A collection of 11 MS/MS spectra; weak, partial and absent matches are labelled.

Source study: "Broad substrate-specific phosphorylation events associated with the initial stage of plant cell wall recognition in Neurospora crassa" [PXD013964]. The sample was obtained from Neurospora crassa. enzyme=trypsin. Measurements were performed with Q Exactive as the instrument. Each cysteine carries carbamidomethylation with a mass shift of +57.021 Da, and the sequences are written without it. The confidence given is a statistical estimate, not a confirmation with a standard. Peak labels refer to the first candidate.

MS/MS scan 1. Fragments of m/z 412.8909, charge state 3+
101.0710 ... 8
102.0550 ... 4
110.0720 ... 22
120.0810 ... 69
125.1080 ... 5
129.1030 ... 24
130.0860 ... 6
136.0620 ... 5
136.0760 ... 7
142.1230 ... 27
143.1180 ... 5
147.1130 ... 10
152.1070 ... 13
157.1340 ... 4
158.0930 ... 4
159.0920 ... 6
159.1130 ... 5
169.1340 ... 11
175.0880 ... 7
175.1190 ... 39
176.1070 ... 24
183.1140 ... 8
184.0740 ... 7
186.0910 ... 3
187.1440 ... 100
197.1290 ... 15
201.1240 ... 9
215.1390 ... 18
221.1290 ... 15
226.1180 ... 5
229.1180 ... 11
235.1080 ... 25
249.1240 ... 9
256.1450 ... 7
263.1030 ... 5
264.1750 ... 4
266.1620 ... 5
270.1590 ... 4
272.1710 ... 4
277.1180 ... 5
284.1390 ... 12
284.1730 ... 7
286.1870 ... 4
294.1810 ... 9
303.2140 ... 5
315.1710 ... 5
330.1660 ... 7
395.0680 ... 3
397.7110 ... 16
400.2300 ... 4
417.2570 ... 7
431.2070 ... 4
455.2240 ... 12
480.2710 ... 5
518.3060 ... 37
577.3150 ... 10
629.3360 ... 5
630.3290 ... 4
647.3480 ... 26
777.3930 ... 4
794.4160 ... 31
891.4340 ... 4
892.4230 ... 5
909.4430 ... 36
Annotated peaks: 175.1190 -> y1, 303.2140 -> y2, 417.2570 -> y3, 518.3060 -> y4, 647.3480 -> y5, 794.4160 -> y6, 397.7110 -> y6++, 909.4430 -> y7, 455.2240 -> y7++, 215.1390 -> b2, 158.0930 -> y1-NH3, 286.1870 -> y2-NH3, 400.2300 -> y3-NH3, 629.3360 -> y5-H2O, 315.1710 -> y5-H2O++, 777.3930 -> y6-NH3, 891.4340 -> y7-H2O, 892.4230 -> y7-NH3, 197.1290 -> b2-H2O, 187.1440 -> a2, 201.1240 -> LD-CO internal, 229.1180 -> LD internal, 235.1080 -> DF-CO internal, 249.1240 -> FE-CO internal, 263.1030 -> DF internal, 277.1180 -> FE internal, 330.1660 -> TLD internal, 102.0550 -> immonium E, 120.0810 -> immonium F
Top hit: LTLDFETNKR, secure
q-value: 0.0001
From protein: Small ribosomal subunit protein eS17 (rps-17, P27770)

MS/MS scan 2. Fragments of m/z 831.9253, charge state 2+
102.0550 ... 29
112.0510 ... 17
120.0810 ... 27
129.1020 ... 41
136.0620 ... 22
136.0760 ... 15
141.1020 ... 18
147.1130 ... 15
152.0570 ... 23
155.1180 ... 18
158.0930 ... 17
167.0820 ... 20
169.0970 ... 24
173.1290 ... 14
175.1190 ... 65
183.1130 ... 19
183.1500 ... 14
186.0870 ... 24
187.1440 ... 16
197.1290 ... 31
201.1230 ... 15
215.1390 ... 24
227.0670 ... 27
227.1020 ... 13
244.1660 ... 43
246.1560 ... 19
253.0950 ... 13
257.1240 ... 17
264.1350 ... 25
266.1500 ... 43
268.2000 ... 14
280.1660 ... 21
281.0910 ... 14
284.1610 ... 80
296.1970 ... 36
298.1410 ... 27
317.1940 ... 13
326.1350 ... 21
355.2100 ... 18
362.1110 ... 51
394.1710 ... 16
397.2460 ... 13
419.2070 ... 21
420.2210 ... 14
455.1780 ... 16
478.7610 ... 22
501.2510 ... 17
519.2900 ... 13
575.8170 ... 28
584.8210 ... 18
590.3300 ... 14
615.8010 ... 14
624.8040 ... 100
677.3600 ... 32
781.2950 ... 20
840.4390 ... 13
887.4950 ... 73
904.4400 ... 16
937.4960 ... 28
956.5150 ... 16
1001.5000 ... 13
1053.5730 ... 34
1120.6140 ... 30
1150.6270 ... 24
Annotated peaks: 175.1190 -> y1, 420.2210 -> y4, 519.2900 -> y5, 590.3300 -> y6, 677.3600 -> y7, 887.4950 -> y9, 624.8040 -> y12++, 215.1390 -> b2, 158.0930 -> y1-NH3, 956.5150 -> y10-H3PO4, 478.7610 -> y10-H3PO4++, 1053.5730 -> y11-H3PO4, 1150.6270 -> y12-H3PO4, 575.8170 -> y12-H3PO4++, 615.8010 -> y12-H2O++, 197.1290 -> b2-H2O, 284.1610 -> b3-H2O, 397.2460 -> b4-H2O, 187.1440 -> a2, 362.1110 -> PPS(+79.97) internal
Top hit: LTSLPPS(+79.97)PLSAVASSR, secure
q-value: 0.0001
From protein: Kinesin-like protein KIP2 (NCU02626, Q7SDI4)

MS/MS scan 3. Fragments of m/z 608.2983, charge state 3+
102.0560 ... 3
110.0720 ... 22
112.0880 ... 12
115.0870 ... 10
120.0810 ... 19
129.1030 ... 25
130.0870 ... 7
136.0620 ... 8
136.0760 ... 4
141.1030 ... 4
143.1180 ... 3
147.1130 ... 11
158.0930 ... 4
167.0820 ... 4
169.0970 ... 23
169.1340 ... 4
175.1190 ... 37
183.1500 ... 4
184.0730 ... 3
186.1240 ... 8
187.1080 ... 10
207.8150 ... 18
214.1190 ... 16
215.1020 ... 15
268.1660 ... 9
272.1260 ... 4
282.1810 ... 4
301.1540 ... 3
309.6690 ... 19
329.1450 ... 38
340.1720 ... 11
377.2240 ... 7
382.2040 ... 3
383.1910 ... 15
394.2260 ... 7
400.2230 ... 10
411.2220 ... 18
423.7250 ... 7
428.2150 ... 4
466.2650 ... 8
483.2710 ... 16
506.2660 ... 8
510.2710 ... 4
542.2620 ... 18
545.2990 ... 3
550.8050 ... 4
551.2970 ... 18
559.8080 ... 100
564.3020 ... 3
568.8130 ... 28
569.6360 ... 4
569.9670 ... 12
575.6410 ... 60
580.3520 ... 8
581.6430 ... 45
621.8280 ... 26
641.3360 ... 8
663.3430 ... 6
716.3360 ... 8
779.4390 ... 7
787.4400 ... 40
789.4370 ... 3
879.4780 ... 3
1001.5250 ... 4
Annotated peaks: 175.1190 -> y1, 309.6690 -> y5++, 423.7250 -> y7++, 621.8280 -> y11++, 158.0930 -> y1-NH3, 301.1540 -> y5-NH3++, 716.3360 -> y6-NH3, 663.3430 -> y12-H3PO4++, 483.2710 -> b5-H3PO4, 879.4780 -> b9-H3PO4, 575.6410 -> precursor-H3PO4+++, 268.1660 -> PLG internal, 102.0560 -> immonium E, 112.0880 -> immonium R-NH3
Top hit: GSVRT(+79.97)PLGEIDRESAR, probable
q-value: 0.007
From protein: protein-tyrosine-phosphatase (NCU03246, Q7SCM5)

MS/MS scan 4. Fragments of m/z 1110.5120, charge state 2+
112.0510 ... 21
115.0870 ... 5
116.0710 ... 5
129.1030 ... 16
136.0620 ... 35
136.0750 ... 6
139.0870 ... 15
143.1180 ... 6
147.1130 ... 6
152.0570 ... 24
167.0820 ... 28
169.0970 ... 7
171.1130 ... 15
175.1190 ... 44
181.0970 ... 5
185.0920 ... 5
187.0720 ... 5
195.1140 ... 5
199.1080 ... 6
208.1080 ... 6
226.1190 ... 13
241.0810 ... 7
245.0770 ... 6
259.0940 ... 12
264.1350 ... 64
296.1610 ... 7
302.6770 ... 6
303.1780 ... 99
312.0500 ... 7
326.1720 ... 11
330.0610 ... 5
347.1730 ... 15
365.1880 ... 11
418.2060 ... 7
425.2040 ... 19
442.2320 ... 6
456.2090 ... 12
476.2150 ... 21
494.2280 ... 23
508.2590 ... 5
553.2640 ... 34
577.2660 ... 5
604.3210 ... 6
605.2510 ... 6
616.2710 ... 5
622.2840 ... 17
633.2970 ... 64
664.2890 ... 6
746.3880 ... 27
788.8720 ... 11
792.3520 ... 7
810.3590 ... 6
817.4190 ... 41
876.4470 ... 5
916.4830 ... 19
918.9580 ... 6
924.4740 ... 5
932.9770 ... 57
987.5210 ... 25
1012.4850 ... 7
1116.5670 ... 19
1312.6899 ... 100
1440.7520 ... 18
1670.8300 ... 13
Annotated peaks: 175.1190 -> y1, 303.1780 -> y2, 418.2060 -> y3, 633.2970 -> y5, 746.3880 -> y6, 817.4190 -> y7, 916.4830 -> y8, 987.5210 -> y9, 1116.5670 -> y10, 1312.6899 -> y12, 1440.7520 -> y13, 1670.8300 -> y15, 932.9770 -> y17++, 616.2710 -> y5-NH3, 553.2640 -> b6-H3PO4, 810.3590 -> b8-H3PO4, 143.1180 -> AV-CO internal, 171.1130 -> AV internal, 181.0970 -> PT-H2O internal, 195.1140 -> PP internal, 199.1080 -> PT internal, 226.1190 -> QP internal, 296.1610 -> PPT internal, 326.1720 -> PVE internal, 425.2040 -> PPTE internal, 456.2090 -> PTEQ internal
Top hit: TSS(+79.97)PPTEQPVEAVAISQDQR, uncertain; else T(+79.97)SSPPTEQPVEAVAISQDQR, outside chance; else TS(+79.97)SPPTEQPVEAVAISQDQR, outside chance
The fragments leave the site open.
From protein: Rho GTPase activator (NCU10647, V5INW2)

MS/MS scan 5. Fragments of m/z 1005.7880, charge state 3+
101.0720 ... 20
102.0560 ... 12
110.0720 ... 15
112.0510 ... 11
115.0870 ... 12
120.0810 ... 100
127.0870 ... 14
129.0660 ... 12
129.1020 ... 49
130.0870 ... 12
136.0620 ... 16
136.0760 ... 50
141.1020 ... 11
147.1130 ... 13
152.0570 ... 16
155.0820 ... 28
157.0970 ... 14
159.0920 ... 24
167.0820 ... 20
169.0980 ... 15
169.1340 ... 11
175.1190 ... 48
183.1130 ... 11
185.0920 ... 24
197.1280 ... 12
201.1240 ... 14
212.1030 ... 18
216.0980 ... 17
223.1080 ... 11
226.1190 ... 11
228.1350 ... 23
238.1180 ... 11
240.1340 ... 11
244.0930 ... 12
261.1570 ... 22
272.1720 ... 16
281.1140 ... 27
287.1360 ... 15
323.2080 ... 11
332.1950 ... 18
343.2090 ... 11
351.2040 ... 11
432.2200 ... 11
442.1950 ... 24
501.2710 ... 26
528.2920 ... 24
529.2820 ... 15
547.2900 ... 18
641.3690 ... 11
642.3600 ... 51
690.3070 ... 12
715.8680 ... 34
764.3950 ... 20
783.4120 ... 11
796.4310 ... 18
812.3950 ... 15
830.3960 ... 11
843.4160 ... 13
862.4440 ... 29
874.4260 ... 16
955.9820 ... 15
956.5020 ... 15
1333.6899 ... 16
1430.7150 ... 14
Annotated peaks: 175.1190 -> y1, 642.3600 -> y5, 862.4440 -> y7, 715.8680 -> y13++, 764.3950 -> y14++, 812.3950 -> b9-H3PO4, 228.1350 -> VGA internal, 351.2040 -> PGPV internal, 101.0720 -> immonium Q, 102.0560 -> immonium E, 120.0810 -> immonium F, 136.0760 -> immonium Y
Top hit: S(+79.97)YTPGPVGAGFEGMGPPPSSSLGYPEQIR, uncertain; else SYT(+79.97)PGPVGAGFEGMGPPPSSSLGYPEQIR, uncertain
The fragments leave the site open.
From protein: SANT domain-containing protein (NCU10346, V5IN25)

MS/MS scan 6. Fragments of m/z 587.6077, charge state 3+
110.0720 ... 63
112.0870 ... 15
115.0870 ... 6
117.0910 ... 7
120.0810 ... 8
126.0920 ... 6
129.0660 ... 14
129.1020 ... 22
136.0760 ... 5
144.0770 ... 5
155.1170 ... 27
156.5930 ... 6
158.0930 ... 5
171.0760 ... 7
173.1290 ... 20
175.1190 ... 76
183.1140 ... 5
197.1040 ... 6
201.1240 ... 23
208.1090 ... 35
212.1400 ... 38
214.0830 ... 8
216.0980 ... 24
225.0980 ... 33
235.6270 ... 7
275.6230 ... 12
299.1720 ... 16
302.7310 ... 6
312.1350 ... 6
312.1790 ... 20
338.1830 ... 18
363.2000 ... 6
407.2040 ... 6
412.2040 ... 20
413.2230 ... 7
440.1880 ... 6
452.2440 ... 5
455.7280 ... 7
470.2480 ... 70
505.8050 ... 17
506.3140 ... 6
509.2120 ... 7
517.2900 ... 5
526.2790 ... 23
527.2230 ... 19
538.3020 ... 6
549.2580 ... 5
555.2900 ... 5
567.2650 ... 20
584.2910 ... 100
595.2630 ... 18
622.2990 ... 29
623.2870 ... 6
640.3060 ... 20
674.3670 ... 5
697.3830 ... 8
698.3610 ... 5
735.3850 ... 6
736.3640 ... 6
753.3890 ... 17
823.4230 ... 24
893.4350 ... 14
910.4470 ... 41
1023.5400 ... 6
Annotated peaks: 175.1190 -> y1, 312.1790 -> y2, 156.5930 -> y2++, 413.2230 -> y3, 470.2480 -> y4, 235.6270 -> y4++, 584.2910 -> y5, 697.3830 -> y6, 216.0980 -> b2, 440.1880 -> b4, 527.2230 -> b5, 640.3060 -> b6, 753.3890 -> b7, 158.0930 -> y1-NH3, 567.2650 -> y5-NH3, 823.4230 -> y8-H3PO4, 910.4470 -> y9-H3PO4, 455.7280 -> y9-H3PO4++, 1023.5400 -> y10-H3PO4, 509.2120 -> b5-H2O, 622.2990 -> b6-H2O, 623.2870 -> b6-NH3, 735.3850 -> b7-H2O, 736.3640 -> b7-NH3, 412.2040 -> b8-NH3++, 173.1290 -> SL-CO internal, 183.1140 -> SL-H2O internal, 197.1040 -> SH-CO internal, 201.1240 -> SL internal, 225.0980 -> SH internal, 338.1830 -> HSL internal, 110.0720 -> immonium H, 112.0870 -> immonium R-NH3
Top hit: TNSHSLLSGS(+79.97)LNGTHR, probable; else TNSHSLLS(+79.97)GSLNGTHR, outside chance
The fragments leave the site open.
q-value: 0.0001
From protein: C2H2-type domain-containing protein (NCU00073, Q7RX77)

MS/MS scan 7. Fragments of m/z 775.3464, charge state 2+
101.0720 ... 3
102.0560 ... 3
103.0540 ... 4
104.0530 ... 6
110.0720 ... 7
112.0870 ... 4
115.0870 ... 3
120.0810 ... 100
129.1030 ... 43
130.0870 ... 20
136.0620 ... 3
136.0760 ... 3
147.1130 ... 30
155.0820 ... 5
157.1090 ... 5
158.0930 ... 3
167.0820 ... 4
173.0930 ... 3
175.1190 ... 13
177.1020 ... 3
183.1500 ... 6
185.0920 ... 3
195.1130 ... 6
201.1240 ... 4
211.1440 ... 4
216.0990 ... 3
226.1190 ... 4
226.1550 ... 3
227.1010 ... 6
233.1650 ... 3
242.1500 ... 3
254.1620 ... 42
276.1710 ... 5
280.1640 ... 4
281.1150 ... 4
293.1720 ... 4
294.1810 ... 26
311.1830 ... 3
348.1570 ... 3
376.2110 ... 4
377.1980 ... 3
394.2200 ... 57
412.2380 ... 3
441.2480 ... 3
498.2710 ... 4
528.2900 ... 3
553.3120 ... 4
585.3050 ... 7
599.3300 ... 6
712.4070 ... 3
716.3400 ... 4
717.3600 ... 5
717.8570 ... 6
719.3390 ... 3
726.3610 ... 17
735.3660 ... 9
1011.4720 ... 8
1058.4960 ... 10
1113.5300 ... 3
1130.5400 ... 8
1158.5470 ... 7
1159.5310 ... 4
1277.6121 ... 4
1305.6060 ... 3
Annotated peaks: 147.1130 -> y1, 294.1810 -> y2, 441.2480 -> y3, 498.2710 -> y4, 585.3050 -> y5, 716.3400 -> y6, 1058.4960 -> y10, 254.1620 -> b2, 311.1830 -> b3, 129.1030 -> y1-H2O, 130.0870 -> y1-NH3, 276.1710 -> y2-H2O, 293.1720 -> b3-H2O, 394.2200 -> b4-H3PO4, 1011.4720 -> b11-H3PO4, 1158.5470 -> b12-H3PO4, 1305.6060 -> b13-H3PO4, 726.3610 -> precursor-H3PO4++, 155.0820 -> PG internal, 167.0820 -> PS-H2O internal, 185.0920 -> PS internal, 104.0530 -> immonium M, 112.0870 -> immonium R-NH3, 120.0810 -> immonium F
Top hit: RPGT(+79.97)PSASMSGFFK, probable
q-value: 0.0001
From protein: Extracellular mutant protein 11 C-terminal domain-containing protein (NCU08826, Q7S8Y9)

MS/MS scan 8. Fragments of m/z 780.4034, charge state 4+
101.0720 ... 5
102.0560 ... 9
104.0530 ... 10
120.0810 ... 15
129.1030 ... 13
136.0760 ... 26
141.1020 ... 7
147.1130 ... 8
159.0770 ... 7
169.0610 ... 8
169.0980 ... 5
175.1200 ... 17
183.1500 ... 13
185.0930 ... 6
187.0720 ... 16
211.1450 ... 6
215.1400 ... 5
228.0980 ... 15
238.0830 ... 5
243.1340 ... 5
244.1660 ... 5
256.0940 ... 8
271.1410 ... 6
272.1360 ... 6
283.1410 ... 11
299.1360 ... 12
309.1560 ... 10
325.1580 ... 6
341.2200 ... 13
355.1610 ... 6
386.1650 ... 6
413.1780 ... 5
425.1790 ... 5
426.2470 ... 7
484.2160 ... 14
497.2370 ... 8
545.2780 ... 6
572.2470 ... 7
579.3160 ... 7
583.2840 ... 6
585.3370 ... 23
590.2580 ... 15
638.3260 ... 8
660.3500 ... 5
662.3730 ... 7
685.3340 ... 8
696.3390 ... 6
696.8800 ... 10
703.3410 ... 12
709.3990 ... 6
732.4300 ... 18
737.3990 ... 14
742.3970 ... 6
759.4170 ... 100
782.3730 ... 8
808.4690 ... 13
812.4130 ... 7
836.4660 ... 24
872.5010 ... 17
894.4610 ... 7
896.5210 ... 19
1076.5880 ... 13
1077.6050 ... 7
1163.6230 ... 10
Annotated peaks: 175.1200 -> y1, 585.3370 -> y5, 896.5210 -> y8, 272.1360 -> b2, 638.3260 -> b6, 737.3990 -> b7, 836.4660 -> b8, 660.3500 -> b13++, 696.8800 -> y14-H3PO4++, 709.3990 -> a7, 808.4690 -> a8
Top hit: RDPTPAVVPSNNAVPIPSGTAT(+79.97)PTLPVVDR, uncertain; else RDPTPAVVPSNNAVPIPS(+79.97)GTATPTLPVVDR, outside chance; else RDPTPAVVPSNNAVPIPSGT(+79.97)ATPTLPVVDR, outside chance
The fragments leave the site open.
From protein: Enhancer of mRNA-decapping protein 3 (NCU00427, Q7RXT2)

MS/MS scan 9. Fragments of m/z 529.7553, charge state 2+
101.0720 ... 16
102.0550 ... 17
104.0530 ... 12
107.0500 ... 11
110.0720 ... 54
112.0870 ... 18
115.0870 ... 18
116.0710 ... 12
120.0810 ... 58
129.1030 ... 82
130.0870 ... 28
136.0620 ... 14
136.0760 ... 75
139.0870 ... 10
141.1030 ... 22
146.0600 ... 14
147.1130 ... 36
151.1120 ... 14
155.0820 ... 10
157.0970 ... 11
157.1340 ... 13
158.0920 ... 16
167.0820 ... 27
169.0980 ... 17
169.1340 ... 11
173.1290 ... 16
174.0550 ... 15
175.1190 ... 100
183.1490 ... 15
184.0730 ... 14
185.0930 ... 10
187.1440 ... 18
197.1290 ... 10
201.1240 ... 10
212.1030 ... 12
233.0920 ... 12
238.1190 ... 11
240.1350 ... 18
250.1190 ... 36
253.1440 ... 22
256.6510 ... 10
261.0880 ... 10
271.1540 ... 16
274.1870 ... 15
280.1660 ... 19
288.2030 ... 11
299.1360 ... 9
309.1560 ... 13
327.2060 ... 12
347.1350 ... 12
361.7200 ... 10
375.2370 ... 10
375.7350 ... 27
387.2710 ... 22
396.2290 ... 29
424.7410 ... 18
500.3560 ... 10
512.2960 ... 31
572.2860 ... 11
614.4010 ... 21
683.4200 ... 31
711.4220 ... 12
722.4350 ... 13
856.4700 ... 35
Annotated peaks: 175.1190 -> y1, 274.1870 -> y2, 387.2710 -> y3, 500.3560 -> y4, 614.4010 -> y5, 158.0920 -> y1-NH3, 683.4200 -> y6-H3PO4, 261.0880 -> b2-NH3, 347.1350 -> b3-H3PO4, 250.1190 -> a2, 112.0870 -> immonium R-NH3, 136.0760 -> immonium Y
Top hit: NYS(+79.97)NLLVR, secure
From protein: H/ACA ribonucleoprotein complex subunit CBF5 (NCU01290, Q1K6T3)

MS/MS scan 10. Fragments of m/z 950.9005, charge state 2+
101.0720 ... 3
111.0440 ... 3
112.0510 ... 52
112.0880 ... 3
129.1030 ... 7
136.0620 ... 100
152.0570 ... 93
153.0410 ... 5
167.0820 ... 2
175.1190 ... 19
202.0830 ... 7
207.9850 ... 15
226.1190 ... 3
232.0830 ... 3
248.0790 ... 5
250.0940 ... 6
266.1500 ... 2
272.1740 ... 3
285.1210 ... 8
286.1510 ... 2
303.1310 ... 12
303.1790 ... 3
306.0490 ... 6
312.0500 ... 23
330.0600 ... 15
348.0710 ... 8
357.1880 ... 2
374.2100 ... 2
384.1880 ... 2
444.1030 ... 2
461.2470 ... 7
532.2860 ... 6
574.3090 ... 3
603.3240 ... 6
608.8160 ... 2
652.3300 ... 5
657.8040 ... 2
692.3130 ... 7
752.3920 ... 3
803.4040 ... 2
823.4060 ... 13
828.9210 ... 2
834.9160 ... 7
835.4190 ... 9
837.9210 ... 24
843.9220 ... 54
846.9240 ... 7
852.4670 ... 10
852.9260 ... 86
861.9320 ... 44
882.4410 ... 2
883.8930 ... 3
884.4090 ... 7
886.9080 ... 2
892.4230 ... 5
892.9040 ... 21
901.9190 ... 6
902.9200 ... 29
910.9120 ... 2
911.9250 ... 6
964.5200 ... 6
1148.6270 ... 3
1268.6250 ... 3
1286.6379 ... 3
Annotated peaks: 175.1190 -> y1, 303.1790 -> y2, 461.2470 -> y4, 532.2860 -> y5, 603.3240 -> y6, 823.4060 -> y8, 202.0830 -> b2, 303.1310 -> b3, 286.1510 -> y2-NH3, 357.1880 -> y3-NH3, 892.4230 -> y9-H3PO4, 574.3090 -> y11-H3PO4++, 657.8040 -> y12-H3PO4++, 285.1210 -> b3-H2O, 384.1880 -> b4-H2O, 901.9190 -> precursor-H3PO4++, 101.0720 -> immonium Q, 112.0880 -> immonium R-NH3
Top hit: SNTVSS(+79.97)VRS(+79.97)GYAASAQR, favoured; else SNTVS(+79.97)SVRS(+79.97)GYAASAQR, outside chance
The fragments leave the site open.
From protein: Protein BZZ1 (NCU01161, Q1K869)

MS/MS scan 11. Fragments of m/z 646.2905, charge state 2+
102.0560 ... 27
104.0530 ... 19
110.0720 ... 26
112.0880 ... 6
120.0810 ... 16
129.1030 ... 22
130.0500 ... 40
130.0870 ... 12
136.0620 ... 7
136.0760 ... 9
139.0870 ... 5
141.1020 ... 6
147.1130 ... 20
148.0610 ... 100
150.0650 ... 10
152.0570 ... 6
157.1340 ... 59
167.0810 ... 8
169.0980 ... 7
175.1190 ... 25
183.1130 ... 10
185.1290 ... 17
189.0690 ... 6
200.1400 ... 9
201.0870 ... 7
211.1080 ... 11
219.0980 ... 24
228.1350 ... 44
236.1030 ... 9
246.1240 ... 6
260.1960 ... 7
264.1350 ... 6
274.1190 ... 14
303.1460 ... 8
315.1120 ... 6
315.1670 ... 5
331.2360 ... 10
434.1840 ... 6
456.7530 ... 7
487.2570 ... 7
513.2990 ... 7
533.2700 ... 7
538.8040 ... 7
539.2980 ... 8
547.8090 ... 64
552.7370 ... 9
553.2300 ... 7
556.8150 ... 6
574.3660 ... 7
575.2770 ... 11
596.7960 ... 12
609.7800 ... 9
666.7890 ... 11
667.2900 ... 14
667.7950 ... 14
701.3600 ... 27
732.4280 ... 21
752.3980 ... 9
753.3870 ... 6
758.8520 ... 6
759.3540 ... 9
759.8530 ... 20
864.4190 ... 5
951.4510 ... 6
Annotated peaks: 147.1130 -> y1, 260.1960 -> y2, 331.2360 -> y3, 574.3660 -> y6, 732.4280 -> y8, 189.0690 -> b2, 129.1030 -> y1-H2O, 130.0870 -> y1-NH3, 315.1120 -> b4-H3PO4, 104.0530 -> immonium M, 120.0810 -> immonium F
Top hit: MGS(+79.97)GFSASGVALK, probable
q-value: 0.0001
From protein: UDENN FLCN/SMCR8-type domain-containing protein (NCU02259, Q7S5A5)